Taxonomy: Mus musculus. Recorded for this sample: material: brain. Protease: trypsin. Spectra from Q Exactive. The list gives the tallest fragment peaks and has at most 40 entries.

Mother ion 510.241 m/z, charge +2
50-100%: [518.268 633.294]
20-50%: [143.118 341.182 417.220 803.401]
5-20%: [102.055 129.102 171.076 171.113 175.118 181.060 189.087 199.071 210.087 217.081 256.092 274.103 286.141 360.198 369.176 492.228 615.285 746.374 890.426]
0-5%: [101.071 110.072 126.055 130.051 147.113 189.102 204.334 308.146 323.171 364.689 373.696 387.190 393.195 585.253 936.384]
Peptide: ESGLDTGGQR
Probability correct: 99%
Runners-up: n/a
Elemental formula: C39H66N14O18; Theoretical neutral mass: 1018.4680 Da; Matched intensity: 83%; Bond coverage: 8 of 9; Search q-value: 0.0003; Protein's organism: Mus musculus; Observed mass: 1018.467 Da; Stretches of unproven order: G8-Q9
Peak annotations: 633.29 [y6]; 518.27 [y5]; 417.22 [y4]; 803.40 [y8]; 143.12 [int. GL-CO]; 217.08 [b2]; 615.29 [y6-H2O]; 189.09 [a2]; 199.07 [b2-H2O]; 171.11 [int. GL]; 274.10 [b3]; 102.06 [a1]; 175.12 [y1]; 256.09 [b3-H2O]; 360.20 [y3]; 369.18 [b4-H2O]; 890.43 [y9]; 286.14 [int. GLD]; 746.37 [y7]; 308.15 [y6-H2O++]; 585.25 [b6-H2O]; 101.07 [imm(Q)]; 364.69 [y7-H2O++]; 373.70 [y7++]; 387.19 [b4]; 393.20 [y8-H2O++]